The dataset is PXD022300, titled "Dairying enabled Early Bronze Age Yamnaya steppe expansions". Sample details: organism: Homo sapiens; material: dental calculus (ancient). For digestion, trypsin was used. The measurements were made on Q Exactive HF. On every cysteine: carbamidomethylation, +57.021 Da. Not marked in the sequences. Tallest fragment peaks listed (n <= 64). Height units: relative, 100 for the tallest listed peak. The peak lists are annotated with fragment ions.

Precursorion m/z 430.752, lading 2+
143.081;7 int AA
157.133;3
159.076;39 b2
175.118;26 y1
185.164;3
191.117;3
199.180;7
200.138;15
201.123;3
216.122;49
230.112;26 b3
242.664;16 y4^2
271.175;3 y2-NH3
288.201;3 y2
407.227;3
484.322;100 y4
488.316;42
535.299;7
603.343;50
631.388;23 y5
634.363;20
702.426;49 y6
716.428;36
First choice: SAAFPVIR
ID confidence: 99%
Runners-up: none in contention
Share of listed intensity explained: 55%
Bonds covered: 5 of 7
Observed mass: 859.489 Da
Residues whose order the peaks leave open: S1-A2, P5-V6